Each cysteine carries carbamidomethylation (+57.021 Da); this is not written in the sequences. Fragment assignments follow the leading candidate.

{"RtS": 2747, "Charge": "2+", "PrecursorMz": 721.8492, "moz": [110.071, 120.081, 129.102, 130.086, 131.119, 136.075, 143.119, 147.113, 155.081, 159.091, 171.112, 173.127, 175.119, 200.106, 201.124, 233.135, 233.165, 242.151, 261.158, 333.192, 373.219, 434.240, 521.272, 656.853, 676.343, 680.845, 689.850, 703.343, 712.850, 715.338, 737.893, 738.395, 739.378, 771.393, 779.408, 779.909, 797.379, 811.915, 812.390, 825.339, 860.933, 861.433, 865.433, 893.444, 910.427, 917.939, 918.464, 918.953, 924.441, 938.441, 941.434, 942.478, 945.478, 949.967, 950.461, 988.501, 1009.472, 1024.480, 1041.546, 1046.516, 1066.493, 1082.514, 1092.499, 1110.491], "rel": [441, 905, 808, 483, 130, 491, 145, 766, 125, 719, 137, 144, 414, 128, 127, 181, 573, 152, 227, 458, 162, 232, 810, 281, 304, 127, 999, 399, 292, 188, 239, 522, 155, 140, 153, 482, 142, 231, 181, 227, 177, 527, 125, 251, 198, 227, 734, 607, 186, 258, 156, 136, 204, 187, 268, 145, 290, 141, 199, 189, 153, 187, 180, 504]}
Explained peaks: 147.11: y1 +K | 333.19: y2 +W | 434.24: y3 +T | 825.34: b6 | 129.10: y1-H2O | 130.09: y1-NH3 | 1046.52: b9-CH4SO | 1092.50: b9-H2O | 689.85: precursor-CH4SO²⁺ | 712.85: precursor-H2O²⁺ | 120.08: Imm-F | 159.09: Imm-W
Likeliest peptide: MDRQM[+15.9949]FLATWK, toss-up; else M[+15.9949]DRQMFLATWK, toss-up
Measured neutral mass: 1441.684 Da

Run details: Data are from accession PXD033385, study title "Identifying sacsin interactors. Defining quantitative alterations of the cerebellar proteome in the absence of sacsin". The study covers Homo sapiens and Mus musculus. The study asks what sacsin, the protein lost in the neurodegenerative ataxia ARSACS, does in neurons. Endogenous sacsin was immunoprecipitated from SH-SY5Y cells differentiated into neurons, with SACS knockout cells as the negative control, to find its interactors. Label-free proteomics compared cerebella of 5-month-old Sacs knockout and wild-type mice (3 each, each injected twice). Experimental condition: strain: C57BL/6; material: cerebellum; genotype: Sacs knockout; extract: whole tissue lysate (8 M urea); method: Orbitrap Exploris 480. Enzyme: trypsin. Precursors were fragmented using HCD.